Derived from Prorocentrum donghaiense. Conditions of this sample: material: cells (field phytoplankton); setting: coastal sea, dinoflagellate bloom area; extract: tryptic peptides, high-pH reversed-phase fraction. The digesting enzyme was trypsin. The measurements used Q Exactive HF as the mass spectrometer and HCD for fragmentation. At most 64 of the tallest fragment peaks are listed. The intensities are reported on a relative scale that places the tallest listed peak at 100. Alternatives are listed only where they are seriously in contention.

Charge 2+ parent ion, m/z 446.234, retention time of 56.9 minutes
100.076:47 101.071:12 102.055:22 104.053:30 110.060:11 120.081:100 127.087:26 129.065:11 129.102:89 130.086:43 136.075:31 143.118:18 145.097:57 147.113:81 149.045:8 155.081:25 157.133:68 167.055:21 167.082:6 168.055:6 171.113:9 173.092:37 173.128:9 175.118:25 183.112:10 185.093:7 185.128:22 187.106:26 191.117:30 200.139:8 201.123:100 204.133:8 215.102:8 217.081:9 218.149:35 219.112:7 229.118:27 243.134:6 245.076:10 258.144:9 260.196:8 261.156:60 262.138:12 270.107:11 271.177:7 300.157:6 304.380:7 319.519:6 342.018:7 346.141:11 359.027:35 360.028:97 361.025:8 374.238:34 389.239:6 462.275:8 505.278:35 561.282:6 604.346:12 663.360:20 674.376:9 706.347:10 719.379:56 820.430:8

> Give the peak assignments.
147.11 y1 +K | 204.13 y2 +G | 261.16 y3 +G | 374.24 y4 +I | 505.28 y5 +M | 604.35 y6 +V | 719.38 y7 +D | 820.43 y8 +T | 173.09 b2 +AT | 129.10 y1-H2O | 130.09 y1-NH3 | 187.11 y2-NH3 | 155.08 b2-H2O | 270.11 b3-H2O | 145.10 a2 | 346.14 int(DVM) | 104.05 imm M

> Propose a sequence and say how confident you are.
ATDVMIGGK
Conf.: almost certain, 99%
Lower-ranked matches: n/a

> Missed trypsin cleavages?
None were missed.